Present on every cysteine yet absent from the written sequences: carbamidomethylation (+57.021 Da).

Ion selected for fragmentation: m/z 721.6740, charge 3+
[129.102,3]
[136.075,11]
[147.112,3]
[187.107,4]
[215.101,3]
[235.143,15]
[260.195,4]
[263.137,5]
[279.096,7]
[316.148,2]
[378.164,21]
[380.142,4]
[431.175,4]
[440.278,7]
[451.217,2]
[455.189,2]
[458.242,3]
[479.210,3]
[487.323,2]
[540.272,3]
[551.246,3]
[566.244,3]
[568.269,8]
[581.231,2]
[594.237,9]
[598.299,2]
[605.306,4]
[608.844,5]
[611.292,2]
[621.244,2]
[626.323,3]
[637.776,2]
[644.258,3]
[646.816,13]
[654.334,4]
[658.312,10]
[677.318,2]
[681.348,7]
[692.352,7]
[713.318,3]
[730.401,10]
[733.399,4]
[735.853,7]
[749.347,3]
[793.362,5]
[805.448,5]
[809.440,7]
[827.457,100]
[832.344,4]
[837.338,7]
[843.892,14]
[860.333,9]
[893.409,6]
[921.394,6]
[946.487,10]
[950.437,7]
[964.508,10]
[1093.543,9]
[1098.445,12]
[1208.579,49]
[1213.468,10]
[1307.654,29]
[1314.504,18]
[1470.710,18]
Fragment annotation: {"827.457": "y8", "1208.579": "y11", "1307.654": "y12", "378.164": "b3", "1470.710": "y13", "235.143": "a2", "843.892": "y15++", "136.075": "imm Y", "964.508": "y9", "730.401": "y7", "946.487": "y9-H2O", "1093.543": "y10", "568.269": "int. PGGENI", "809.440": "y8-H2O", "279.096": "int. YD", "735.853": "y13++", "263.137": "b2", "793.362": "y14++", "380.142": "int. TDY", "187.107": "int. DV-CO", "260.195": "y2", "431.175": "int. DVTD", "654.334": "y12++", "479.210": "int. YDVT", "129.102": "y1-H2O", "215.101": "int. DV", "147.112": "y1", "316.148": "int. DVT", "487.323": "y4", "455.189": "int. PGGEN"}
Candidate: VYDVTDYVDEHPGGENILK (confident)
Elemental formula: C96H143N23O34
Matched intensity: 66%
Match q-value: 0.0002
Protein match: Cytochrome b5 heme-binding domain-containing protein (PPAR00522_LOCUS14506, A0A7S0VCC7)
Residues: 79-97
Neutral mass: 2162.000 Da

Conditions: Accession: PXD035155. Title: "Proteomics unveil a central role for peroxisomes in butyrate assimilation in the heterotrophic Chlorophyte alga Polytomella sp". The specimen is from Polytomella sp. SAG 198.80. Experimental condition: strain: SAG 198.80; material: cells; medium: HAP medium with acetate (1 gC/L); time: exponential growth phase. Digested with trypsin. Spectrometer: Q Exactive HF.